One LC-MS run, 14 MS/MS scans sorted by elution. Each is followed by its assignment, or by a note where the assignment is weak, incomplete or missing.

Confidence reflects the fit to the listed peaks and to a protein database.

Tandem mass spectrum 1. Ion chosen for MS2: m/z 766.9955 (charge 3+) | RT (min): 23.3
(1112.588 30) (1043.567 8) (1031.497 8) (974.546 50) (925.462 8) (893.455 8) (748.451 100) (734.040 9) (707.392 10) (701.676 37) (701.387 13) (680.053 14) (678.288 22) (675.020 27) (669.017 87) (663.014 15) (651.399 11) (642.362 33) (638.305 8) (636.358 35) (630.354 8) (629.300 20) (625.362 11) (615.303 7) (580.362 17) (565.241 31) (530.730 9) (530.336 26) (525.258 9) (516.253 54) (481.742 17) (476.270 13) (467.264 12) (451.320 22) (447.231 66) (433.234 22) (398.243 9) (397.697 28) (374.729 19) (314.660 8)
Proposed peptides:
- (tmtpro)-RS(ph)PS(ph)VS(ph)S(ph)PEPAEK(tmtpro) [very high, 99%]
Modified residues: a TMTpro tag on the N-terminus, phosphorylation on S2, phosphorylation on S4, phosphorylation on S6, phosphorylation on S7 and a TMTpro tag on K13
Taxon: Homo sapiens
Annotated peaks: 314.660 = b(2)(2+), 374.729 = y(4)(2+), 397.697 = b(4)-98(2+), 447.231 = b(5)-98(2+), 451.320 = y(1), 530.336 = b(2)-98, 530.730 = b(6)-98(2+), 580.362 = y(2), 651.399 = y(3), 748.451 = y(4), 893.455 = b(5)-98, 974.546 = y(6), 1043.567 = y(7)-98

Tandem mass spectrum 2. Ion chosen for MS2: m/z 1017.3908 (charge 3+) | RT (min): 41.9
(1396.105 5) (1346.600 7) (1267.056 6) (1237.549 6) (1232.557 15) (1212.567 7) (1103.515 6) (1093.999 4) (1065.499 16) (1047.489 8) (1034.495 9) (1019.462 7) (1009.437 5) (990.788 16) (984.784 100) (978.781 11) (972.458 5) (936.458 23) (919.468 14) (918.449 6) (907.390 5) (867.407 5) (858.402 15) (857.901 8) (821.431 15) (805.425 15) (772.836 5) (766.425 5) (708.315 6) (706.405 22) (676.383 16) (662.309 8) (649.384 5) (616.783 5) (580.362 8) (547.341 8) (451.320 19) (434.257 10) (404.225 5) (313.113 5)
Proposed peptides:
- (tmtpro)-ELEENDS(ph)ENS(ph)EFEDDGS(ph)EK(tmtpro) [very high, 98%]
Modified residues: a TMTpro tag on the N-terminus, phosphorylation on S7, phosphorylation on S10, phosphorylation on S17 and a TMTpro tag on K19
Taxon: Homo sapiens
Annotated peaks: 434.257 = b(1), 451.320 = y(1), 547.341 = b(2), 580.362 = y(2), 649.384 = y(3)-98, 676.383 = b(3), 706.405 = y(4)-98, 805.425 = b(4), 821.431 = y(5)-98, 919.468 = b(5), 936.458 = y(6)-98, 1034.495 = b(6), 1065.499 = y(7)-98, 1103.515 = b(7)-98, 1212.567 = y(8)-98, 1232.557 = b(8)-98, 1346.600 = b(9)-98

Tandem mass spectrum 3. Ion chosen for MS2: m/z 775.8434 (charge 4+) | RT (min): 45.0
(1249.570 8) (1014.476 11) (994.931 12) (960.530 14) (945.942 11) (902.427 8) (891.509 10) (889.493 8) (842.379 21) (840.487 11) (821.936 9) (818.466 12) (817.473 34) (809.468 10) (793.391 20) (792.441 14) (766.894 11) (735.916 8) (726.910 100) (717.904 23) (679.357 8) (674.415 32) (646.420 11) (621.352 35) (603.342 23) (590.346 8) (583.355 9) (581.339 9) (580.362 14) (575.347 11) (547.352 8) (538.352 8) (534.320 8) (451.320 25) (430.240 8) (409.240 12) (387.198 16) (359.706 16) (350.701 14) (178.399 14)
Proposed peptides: none found

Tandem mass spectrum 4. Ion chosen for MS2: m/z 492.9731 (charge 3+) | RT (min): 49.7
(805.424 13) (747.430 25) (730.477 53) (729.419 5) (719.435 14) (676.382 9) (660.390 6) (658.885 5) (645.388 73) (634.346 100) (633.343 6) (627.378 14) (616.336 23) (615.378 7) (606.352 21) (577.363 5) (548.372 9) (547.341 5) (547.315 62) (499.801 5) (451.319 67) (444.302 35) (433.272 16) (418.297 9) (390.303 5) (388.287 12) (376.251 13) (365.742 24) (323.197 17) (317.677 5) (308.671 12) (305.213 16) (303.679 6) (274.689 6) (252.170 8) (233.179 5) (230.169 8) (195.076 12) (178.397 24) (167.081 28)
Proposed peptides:
- (tmtpro)-AGNSLLS(-h2o)PK(tmtpro) [high, 90%]
Modified residues: a TMTpro tag on the N-terminus, dehydration on S7 and a TMTpro tag on K9
Taxon: Homo sapiens
Annotated peaks: 167.081 = internal S(-h2o)P, 274.689 = y(2)(2+), 305.213 = cleaved tag, 365.742 = y(4)(2+), 376.251 = b(1), 433.272 = b(2), 451.319 = y(1), 547.315 = b(3), 548.372 = y(2), 606.352 = a(4), 616.336 = b(4)-18, 634.346 = b(4), 719.435 = a(5), 729.419 = b(5)-18, 730.477 = y(4), 747.430 = b(5)

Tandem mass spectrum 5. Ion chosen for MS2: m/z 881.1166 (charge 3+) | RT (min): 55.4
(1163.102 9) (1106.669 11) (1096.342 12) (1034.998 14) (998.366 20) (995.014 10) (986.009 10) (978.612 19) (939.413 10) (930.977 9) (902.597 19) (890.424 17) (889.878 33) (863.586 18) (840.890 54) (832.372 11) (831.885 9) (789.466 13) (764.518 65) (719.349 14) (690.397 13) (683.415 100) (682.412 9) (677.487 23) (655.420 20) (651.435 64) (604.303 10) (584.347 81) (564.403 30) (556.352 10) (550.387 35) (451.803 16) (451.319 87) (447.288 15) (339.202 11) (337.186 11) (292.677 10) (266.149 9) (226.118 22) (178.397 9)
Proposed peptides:
- (tmtpro)-AAHVPENS(ph)DTEQDVLTVK(tmtpro) [high, 95%]
Modified residues: a TMTpro tag on the N-terminus, phosphorylation on S8 and a TMTpro tag on K18
Taxon: Homo sapiens
Annotated peaks: 292.677 = b(3)(2+), 447.288 = b(2), 451.319 = y(1), 550.387 = y(2), 556.352 = a(3), 584.347 = b(3), 604.303 = b(9)-98(2+), 651.435 = y(3), 655.420 = a(4), 683.415 = b(4), 719.349 = b(11)-98(2+), 764.518 = y(4), 832.372 = b(12)(2+), 840.890 = b(13)-98(2+), 863.586 = y(5), 889.878 = b(13)(2+), 890.424 = b(14)-98(2+), 930.977 = y(14)-98(2+), 939.413 = b(14)(2+), 978.612 = y(6), 1106.669 = y(7)

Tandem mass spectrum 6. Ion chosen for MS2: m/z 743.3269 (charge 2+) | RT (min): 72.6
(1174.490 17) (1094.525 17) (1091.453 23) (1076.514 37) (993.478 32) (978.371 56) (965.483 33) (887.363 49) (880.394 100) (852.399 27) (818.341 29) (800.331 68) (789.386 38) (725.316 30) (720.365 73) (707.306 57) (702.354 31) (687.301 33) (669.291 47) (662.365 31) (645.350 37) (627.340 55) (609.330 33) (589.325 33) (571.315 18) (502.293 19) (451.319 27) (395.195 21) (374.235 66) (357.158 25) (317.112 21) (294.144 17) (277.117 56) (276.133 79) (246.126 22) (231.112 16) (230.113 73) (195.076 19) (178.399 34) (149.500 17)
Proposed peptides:
- (tmtpro)-S(ph)AGSMC(cam)ITQF [very high, 99%]
Modified residues: a TMTpro tag on the N-terminus, phosphorylation on S1 and carbamidomethylation on C6
Taxon: Homo sapiens
Annotated peaks: 230.113 = internal TQ, 276.133 = y(2)-18, 277.117 = y(2)-17, 294.144 = y(2), 395.195 = y(3), 502.293 = b(3)-98, 589.325 = b(4)-98, 669.291 = b(4)-18, 687.301 = b(4), 720.365 = b(5)-98, 800.331 = b(5)-18, 818.341 = b(5), 880.394 = b(6)-98, 978.371 = b(6), 993.478 = b(7)-98, 1091.453 = b(7), 1094.525 = b(8)-98, 1174.490 = b(8)-18

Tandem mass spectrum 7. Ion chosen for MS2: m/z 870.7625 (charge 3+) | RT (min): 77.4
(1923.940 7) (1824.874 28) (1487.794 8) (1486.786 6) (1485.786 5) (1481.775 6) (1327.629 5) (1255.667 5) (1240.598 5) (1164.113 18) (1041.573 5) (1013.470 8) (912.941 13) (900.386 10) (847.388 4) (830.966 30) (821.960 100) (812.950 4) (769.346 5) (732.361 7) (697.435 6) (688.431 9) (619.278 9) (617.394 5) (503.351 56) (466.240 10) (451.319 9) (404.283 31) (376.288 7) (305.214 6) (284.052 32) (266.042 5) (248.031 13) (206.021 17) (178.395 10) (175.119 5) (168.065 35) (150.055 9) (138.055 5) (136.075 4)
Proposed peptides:
- (tmtpro)-LQAALAS(ph)TQQFQQMFDELR selected as M+1 [very low, 20%]
- (tmtpro)-LQAALAST(ph)QQFQQMFDELR selected as M+1 [very low, 10%]
Too few site-determining ions to place the modification firmly.
Annotated peaks, taking the likeliest candidate: 175.119 = y(1), 305.214 = cleaved tag, 617.394 = b(3), 688.431 = b(4)

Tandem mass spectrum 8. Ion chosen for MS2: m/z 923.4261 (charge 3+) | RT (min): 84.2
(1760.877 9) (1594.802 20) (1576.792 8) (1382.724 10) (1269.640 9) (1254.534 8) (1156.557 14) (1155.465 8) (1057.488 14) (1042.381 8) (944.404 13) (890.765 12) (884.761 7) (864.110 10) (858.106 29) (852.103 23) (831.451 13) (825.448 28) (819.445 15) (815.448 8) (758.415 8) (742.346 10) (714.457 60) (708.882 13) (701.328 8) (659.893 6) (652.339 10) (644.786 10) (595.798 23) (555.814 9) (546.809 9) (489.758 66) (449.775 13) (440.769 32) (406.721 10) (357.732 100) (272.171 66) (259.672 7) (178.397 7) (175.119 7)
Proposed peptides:
- (tmtpro)-GRLT(ph)PS(ph)PDIIVLSDNEASS(ph)PR [high, 90%]
- (tmtpro)-GRLT(ph)PS(ph)PDIIVLSDNEAS(ph)SPR [very low, 5%]
Too few site-determining ions to place the modification firmly.
Modified residues: a TMTpro tag on the N-terminus, phosphorylation on T4, phosphorylation on S6 and phosphorylation on S19
Taxon: Homo sapiens
Annotated peaks, taking the likeliest candidate: 175.119 = y(1), 259.672 = b(2)(2+), 272.171 = y(2), 357.732 = b(4)-98(2+), 406.721 = b(4)(2+), 489.758 = b(6)-98(2+), 595.798 = b(8)-98(2+), 644.786 = b(8)(2+), 652.339 = b(9)-98(2+), 701.328 = b(9)(2+), 708.882 = b(10)-98(2+), 714.457 = b(4)-98, 742.346 = y(7)-98, 758.415 = b(11)-98(2+), 890.765 = parent-98(3+), 944.404 = y(9)-98, 1042.381 = y(9), 1057.488 = y(10)-98, 1155.465 = y(10), 1156.557 = y(11)-98, 1254.534 = y(11), 1269.640 = y(12)-98, 1382.724 = y(13)-98, 1594.802 = y(15)-98

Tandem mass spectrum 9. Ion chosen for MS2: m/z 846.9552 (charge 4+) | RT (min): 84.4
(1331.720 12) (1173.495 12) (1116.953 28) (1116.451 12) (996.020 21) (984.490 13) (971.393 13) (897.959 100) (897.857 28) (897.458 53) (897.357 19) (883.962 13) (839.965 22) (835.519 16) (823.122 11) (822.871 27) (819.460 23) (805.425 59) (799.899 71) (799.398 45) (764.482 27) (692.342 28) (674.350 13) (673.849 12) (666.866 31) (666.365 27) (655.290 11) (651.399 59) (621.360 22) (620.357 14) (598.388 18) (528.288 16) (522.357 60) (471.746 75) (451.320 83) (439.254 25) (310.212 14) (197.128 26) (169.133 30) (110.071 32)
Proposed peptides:
- (tmtpro)-RPSTSQTVST(ph)PAPVPVIESTEAIEAK(tmtpro) selected as M+1 [very low, 35%]
- (tmtpro)-RPSTSQTVS(ph)TPAPVPVIESTEAIEAK(tmtpro) selected as M+1 [very low, 25%]
- (tmtpro)-RPSTS(ph)QTVSTPAPVPVIESTEAIEAK(tmtpro) selected as M+1 [very low, 10%]
- (tmtpro)-RPSTSQT(ph)VSTPAPVPVIESTEAIEAK(tmtpro) selected as M+1 [very low, 10%]
Too few site-determining ions to place the modification firmly.
Annotated peaks, taking the likeliest candidate: 310.212 = internal PVI, 439.254 = internal PVIE, 451.320 = y(1), 522.357 = y(2), 651.399 = y(3), 666.365 = b(10)-98(2+), 666.866 = b(10)-98(2+) M+1, 764.482 = y(4), 799.398 = b(12)(2+), 799.899 = b(12)(2+) M+1, 835.519 = y(5), 897.458 = b(14)(2+), 897.959 = b(14)(2+) M+1, 1331.720 = b(10)-98

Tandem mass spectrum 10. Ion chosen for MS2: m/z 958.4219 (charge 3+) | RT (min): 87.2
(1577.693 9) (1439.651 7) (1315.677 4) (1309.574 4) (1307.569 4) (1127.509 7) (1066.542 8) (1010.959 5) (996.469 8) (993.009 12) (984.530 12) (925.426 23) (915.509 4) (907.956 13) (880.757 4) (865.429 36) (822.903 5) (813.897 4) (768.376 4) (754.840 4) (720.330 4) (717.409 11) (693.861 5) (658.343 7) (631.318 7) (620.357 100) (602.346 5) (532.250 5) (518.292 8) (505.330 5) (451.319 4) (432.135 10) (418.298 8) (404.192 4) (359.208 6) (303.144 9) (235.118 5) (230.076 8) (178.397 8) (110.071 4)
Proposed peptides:
- (tmtpro)-LSDPPTS(ph)PSS(ph)PSQMMPHVQTHF selected as M+1 [high, 85%]
- (tmtpro)-LSDPPTSPS(ph)S(ph)PSQMMPHVQTHF selected as M+1 [very low, 10%]
Too few site-determining ions to place the modification firmly.
Modified residues: a TMTpro tag on the N-terminus, phosphorylation on S7 and phosphorylation on S10
Taxon: Homo sapiens
Annotated peaks, taking the likeliest candidate: 110.071 = Imm-H, 235.118 = internal PH, 303.144 = y(2), 404.192 = y(3), 418.298 = b(1), 505.330 = b(2), 532.250 = y(4), 602.346 = b(3)-18, 620.357 = b(3), 631.318 = y(5), 717.409 = b(4), 720.330 = y(12)(2+), 754.840 = y(13)-98(2+), 768.376 = y(6), 865.429 = y(7), 915.509 = b(6), 925.426 = parent-98(3+), 984.530 = b(7)-98, 996.469 = y(8), 1127.509 = y(9), 1439.651 = y(12)

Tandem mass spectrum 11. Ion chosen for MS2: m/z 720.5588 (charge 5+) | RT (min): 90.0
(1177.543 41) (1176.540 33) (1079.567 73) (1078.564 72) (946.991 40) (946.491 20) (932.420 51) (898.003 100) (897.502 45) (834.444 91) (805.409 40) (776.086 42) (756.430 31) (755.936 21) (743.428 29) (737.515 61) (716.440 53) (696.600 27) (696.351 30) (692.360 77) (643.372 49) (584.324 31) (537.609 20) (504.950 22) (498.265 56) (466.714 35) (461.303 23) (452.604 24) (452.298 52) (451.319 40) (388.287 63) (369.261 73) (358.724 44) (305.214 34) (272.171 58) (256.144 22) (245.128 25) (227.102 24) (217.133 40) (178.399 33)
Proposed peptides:
- (tmtpro)-K(tmtpro)PS(ph)PSES(ph)PEPWK(tmtpro)PFPAVS(ph)PEPR [low, 40%]
- (tmtpro)-K(tmtpro)PS(ph)PS(ph)ESPEPWK(tmtpro)PFPAVS(ph)PEPR [low, 40%]
- (tmtpro)-K(tmtpro)PSPS(ph)ES(ph)PEPWK(tmtpro)PFPAVS(ph)PEPR [very low, 10%]
Too few site-determining ions to place the modification firmly.
Taxon: Homo sapiens
Annotated peaks, taking the likeliest candidate: 217.133 = internal PF-28, 227.102 = internal PE, 245.128 = internal PF, 272.171 = y(2), 305.214 = cleaved tag, 369.261 = b(1)(2+), 452.298 = b(3)-98(2+), 466.714 = y(8)(2+), 498.265 = y(4), 584.324 = b(5)-18(2+), 692.360 = b(7)-98(2+), 716.440 = internal PWK(tmtpro), 737.515 = b(1), 755.936 = y(11)-98(2+), 756.430 = y(11)-98(2+) M+1, 805.409 = b(9)-98(2+), 834.444 = y(8)-98, 897.502 = y(13)-98(2+), 932.420 = y(8), 946.491 = y(13)(2+), 946.991 = y(13)(2+) M+1, 1078.564 = y(10)-98, 1079.567 = y(10)-98 M+1, 1176.540 = y(10), 1177.543 = y(10) M+1

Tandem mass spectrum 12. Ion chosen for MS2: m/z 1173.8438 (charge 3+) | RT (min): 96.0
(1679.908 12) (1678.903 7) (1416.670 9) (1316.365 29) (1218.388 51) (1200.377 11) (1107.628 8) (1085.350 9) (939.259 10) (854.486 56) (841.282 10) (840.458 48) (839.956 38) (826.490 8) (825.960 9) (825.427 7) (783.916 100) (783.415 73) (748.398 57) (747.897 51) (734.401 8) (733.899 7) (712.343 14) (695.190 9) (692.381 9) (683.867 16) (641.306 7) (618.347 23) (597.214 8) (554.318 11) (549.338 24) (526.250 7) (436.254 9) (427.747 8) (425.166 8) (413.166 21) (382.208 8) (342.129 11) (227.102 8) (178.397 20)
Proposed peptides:
- (tmtpro)-MLPHAPGVQMQAIPEDAIPEES(ph)GDEDEDD [high, 90%]
Modified residues: a TMTpro tag on the N-terminus and phosphorylation on S22
Taxon: Homo sapiens
Annotated peaks: 227.102 = internal PE, 342.129 = internal PED, 382.208 = internal PGVQ, 413.166 = internal PEDA, 427.747 = b(5)(2+), 436.254 = b(1), 526.250 = internal PEDAI, 549.338 = b(2), 554.318 = b(8)(2+), 618.347 = b(9)(2+), 641.306 = internal PGVQMQ, 683.867 = b(10)(2+), 695.190 = internal PEES(ph)GD, 747.897 = b(11)(2+), 748.398 = b(11)(2+) M+1, 783.415 = b(12)(2+), 783.916 = b(12)(2+) M+1, 826.490 = a(5), 839.956 = b(13)(2+), 840.458 = b(13)(2+) M+1, 854.486 = b(5), 1107.628 = b(8), 1218.388 = y(11)-98, 1316.365 = y(11), 1678.903 = b(13), 1679.908 = b(13) M+1

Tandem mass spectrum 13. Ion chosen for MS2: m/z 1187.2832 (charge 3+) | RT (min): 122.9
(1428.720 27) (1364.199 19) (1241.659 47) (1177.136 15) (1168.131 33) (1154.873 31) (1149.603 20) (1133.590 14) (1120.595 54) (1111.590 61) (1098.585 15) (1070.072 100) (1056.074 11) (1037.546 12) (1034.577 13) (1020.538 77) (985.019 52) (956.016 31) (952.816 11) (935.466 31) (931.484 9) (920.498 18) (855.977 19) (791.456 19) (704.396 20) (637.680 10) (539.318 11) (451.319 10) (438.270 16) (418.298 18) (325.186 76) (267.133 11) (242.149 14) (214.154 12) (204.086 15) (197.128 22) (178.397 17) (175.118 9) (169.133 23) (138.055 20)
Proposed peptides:
- (tmtpro)-LSQTSNVDK(tmtpro)EEEAVTIEMNEPVQLTF [very high, 99%]
Modified residues: a TMTpro tag on the N-terminus and a TMTpro tag on K9
Taxon: Homo sapiens
Annotated peaks: 169.133 = internal PV-28, 197.128 = internal PV, 214.154 = internal QL-28, 242.149 = internal QL, 267.133 = y(2), 325.186 = internal PVQ, 418.298 = b(1), 438.270 = internal PVQL, 539.318 = internal PVQLT, 704.396 = y(6), 791.456 = b(9)(2+), 855.977 = b(10)(2+), 920.498 = b(11)(2+), 985.019 = b(12)(2+), 1020.538 = b(13)(2+), 1034.577 = b(7), 1070.072 = b(14)(2+), 1111.590 = b(15)-18(2+), 1120.595 = b(15)(2+), 1149.603 = b(8), 1168.131 = b(16)-18(2+), 1177.136 = b(16)(2+), 1241.659 = b(17)(2+), 1364.199 = b(19)(2+), 1428.720 = b(20)(2+)

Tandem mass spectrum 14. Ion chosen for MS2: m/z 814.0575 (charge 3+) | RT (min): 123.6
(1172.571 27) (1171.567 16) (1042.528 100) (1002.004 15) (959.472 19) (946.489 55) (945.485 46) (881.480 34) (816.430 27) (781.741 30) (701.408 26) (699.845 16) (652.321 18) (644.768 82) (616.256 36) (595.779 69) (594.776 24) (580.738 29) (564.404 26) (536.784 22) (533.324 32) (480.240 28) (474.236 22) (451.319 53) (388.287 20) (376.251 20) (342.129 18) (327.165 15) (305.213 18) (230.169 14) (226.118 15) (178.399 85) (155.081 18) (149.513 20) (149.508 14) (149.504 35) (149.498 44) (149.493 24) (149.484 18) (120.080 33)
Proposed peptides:
- (tmtpro)-AWGT(ph)WGPGAEPEDWGILGR selected as M+1 [moderate, 75%]
Annotated peaks: 305.213 = cleaved tag, 376.251 = b(1), 701.408 = y(6), 816.430 = y(7), 945.485 = y(8), 946.489 = y(8) M+1, 1042.528 = y(9), 1171.567 = y(10), 1172.571 = y(10) M+1

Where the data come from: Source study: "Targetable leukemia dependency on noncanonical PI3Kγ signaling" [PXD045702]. Sample species: Homo sapiens. The sample: extract: phosphopeptide enrichment (Fe-NTA). Proteins were digested with trypsin. Spectra were acquired by HCD fragmentation; the instrument was Orbitrap Fusion Lumos.